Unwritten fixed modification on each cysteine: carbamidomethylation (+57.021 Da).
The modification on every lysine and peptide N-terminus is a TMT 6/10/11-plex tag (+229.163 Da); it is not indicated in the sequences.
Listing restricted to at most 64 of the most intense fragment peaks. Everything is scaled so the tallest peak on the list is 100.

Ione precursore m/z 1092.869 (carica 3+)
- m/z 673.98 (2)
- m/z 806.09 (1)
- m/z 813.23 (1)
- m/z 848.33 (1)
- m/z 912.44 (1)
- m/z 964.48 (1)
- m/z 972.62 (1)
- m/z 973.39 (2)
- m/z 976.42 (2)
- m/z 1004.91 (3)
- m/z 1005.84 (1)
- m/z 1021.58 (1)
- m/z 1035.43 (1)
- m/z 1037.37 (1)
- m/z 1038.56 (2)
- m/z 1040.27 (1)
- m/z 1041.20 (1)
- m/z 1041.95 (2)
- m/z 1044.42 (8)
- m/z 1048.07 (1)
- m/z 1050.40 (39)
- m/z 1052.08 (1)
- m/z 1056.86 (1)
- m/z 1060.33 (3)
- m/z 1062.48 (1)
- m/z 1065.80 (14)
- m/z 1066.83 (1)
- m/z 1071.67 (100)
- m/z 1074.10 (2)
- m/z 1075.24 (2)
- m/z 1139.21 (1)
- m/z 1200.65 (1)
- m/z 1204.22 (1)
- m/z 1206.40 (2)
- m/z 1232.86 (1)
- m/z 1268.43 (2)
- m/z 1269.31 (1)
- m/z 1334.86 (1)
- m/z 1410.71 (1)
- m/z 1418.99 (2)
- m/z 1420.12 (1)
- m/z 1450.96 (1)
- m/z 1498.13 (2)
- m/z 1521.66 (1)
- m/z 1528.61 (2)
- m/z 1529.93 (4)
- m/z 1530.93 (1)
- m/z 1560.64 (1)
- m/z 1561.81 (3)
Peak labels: 1004.91 y14 2+ | 1268.43 b8 | 1060.33 y15-H2O 2+ | 1269.31 b8 isotope
Suggested sequence: FM[+15.9949]CEVQVEGYNYTGM[+15.9949]GNSTNKK
Reliability: 0.90
Modifications: oxidation on M2 and oxidation on M15 | Elemental formula: C132[13C]12H225N32[15N]3O45S3 | Calculated monoisotopic mass: 3275.5870 Da | Share of listed intensity explained: 4% | Bond coverage: 1 of 21 | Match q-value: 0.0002 | Source protein: ATP-dependent RNA helicase A (DHX9, Q08211) | Residues: 34-55 | Observed mass: 3275.585 Da | Residues the ladder does not order: F1-E8, G9-K22

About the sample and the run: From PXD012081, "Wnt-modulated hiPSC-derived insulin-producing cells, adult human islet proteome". The sample was taken from Homo sapiens. Conditions of this sample: run type: fraction series; material: hiPSC-derived pancreatic endocrine cells and adult pancreatic islets (mixed in TMT pool); extract: basic pH reversed-phase peptide fraction. Digest: trypsin. The peptide ions were fragmented by CID; the mass spectrometer was Orbitrap Fusion. Fragment m/z values are accurate only to about 0.5.